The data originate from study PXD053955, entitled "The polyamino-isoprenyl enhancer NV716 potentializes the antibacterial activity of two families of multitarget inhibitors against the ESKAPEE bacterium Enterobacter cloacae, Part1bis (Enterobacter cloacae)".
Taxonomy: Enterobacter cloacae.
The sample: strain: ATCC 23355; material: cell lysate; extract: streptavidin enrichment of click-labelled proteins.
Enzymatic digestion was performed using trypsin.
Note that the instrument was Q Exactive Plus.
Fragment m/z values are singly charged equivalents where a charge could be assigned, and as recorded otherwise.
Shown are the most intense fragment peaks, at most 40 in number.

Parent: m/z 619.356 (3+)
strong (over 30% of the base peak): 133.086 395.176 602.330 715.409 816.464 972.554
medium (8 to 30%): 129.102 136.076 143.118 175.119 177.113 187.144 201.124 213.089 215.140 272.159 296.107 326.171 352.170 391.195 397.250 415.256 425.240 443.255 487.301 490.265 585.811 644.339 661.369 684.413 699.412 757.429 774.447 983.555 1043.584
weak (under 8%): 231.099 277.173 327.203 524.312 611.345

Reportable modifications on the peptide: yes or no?
None to report.

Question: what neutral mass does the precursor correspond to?
M = (m/z − 1.00728) × 3 = 1855.046 Da.

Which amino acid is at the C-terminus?
R, arginine.

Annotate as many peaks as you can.
  175.119 y1
  187.144 int. TL-28
  201.124 int. SI
  213.089 b2-18
  215.140 int. TL
  231.099 b2
  272.159 int. SIA
  326.171 b3-18
  415.256 a4
  425.240 b4-18
  443.255 b4
  487.301 y4
  524.312 b5-18
  602.330 y5
  611.345 b6-18
  715.409 y6
  816.464 y7
  972.554 y9
  1043.584 y10

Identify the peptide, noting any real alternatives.
ETLVVSIAAGVTLDQLAR (confidence 0.99)

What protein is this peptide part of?
Pyrroline-5-carboxylate reductase (proC, A0A330GE39), residues 90 to 107.

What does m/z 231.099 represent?
Ion b2 is the peak at m/z 231.099: the first 2 residues (ET), charge 1+.

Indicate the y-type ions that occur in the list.
y1, y4, y5, y6, y7, y9 and y10.

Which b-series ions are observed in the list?
b2 and b4.